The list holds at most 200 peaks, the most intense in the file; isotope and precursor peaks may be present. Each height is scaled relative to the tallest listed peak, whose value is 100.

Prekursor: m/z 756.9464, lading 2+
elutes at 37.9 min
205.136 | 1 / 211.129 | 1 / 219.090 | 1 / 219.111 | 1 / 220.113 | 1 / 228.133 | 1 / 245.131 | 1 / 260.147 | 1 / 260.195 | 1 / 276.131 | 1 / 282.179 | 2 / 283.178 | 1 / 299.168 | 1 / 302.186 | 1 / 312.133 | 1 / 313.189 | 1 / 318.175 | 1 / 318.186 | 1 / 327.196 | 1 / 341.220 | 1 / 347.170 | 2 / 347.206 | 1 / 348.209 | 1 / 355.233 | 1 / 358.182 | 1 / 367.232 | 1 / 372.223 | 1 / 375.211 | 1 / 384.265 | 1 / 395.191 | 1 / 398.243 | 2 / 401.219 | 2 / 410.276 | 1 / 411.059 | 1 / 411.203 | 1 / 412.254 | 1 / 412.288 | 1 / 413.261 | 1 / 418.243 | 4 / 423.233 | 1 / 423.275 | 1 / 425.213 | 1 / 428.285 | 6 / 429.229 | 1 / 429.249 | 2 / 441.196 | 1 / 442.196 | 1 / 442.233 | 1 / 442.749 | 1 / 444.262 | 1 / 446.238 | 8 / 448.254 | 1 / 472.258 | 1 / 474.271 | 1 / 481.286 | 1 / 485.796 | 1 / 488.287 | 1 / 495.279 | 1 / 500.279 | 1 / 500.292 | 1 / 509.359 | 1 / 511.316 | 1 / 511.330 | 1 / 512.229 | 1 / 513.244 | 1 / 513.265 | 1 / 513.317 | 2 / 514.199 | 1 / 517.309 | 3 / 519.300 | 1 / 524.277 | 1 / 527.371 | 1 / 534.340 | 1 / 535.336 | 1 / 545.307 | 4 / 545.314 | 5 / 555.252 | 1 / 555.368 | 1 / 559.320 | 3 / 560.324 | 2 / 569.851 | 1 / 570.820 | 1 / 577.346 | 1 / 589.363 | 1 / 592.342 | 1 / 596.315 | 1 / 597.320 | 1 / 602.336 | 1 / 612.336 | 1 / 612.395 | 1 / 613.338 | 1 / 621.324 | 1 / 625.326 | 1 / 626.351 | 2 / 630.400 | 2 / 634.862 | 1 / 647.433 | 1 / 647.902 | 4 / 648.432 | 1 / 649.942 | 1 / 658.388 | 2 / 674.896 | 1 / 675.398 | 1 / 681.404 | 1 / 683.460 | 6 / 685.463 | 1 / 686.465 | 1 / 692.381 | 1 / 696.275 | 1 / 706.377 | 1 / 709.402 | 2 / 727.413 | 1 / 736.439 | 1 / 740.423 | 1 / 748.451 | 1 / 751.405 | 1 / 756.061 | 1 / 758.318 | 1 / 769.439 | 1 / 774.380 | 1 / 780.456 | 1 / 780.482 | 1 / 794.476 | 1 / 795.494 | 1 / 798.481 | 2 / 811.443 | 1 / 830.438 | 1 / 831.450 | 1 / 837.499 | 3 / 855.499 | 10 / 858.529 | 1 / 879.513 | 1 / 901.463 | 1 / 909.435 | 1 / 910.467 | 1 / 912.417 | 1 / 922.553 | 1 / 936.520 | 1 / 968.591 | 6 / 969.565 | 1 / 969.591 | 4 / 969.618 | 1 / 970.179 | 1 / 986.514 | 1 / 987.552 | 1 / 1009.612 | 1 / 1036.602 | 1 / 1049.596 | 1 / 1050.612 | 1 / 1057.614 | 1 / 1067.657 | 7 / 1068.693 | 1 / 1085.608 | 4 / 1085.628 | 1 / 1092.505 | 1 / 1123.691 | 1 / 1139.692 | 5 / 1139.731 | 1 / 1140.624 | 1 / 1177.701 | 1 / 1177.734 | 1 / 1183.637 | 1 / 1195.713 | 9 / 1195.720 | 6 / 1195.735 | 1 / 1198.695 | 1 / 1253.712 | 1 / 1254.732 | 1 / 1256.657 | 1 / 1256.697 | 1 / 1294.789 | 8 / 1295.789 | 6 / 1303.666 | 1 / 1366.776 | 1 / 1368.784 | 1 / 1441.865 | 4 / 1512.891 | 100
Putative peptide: AFVGAVLGDRVPALK
Posterior probability: 99%
Chemical formula: C70H117N19O18
Calculated mass: 1511.8824 Da
Matched intensity: 64%
Protein match: D,D-heptose 1,7-bisphosphate phosphatase (CCNA_03731, A0A0H3CCB7)
Protein positions: 167-181
Observed mass: 1511.878 Da
Order not shown by the fragments: R10-V11, P12-A13
Assigned peaks:
219.111  b2+
228.133  int. VGA
260.195  y2+
282.179  int. PAL
318.175  b3+
341.220  int. GAVL
410.276  y4-H2O+
418.243  a5+
428.285  y4+
446.238  b5+
517.309  a6+
534.340  y10++
545.307  b6+
569.851  y11++
589.363  y12-H2O++
630.400  a7+
647.902  y13++
658.388  b7+
674.896  b14-H2O++
675.398  b14-H2O++ 13C
683.460  y6+
780.482  y7-H2O+
798.481  y7+
830.438  b9+
837.499  y8-H2O+
855.499  y8+
968.591  y9+
969.591  y9+ 13C
1050.612  y10-NH3+
1057.614  a11+
1067.657  y10+
1085.608  b11+
1177.701  y12-H2O+
1195.713  y12+
1253.712  b13+
1294.789  y13+
1295.789  y13+ 13C
1366.776  b14+
1441.865  y14+
1512.891  precursor+

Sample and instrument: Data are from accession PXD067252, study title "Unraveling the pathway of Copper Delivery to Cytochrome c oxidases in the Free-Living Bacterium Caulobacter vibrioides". Material from Caulobacter vibrioides NA1000 was analysed. Conditions of this sample: strain: NA1000; material: whole cells. enzyme=trypsin. Instrument of acquisition: timsTOF Pro.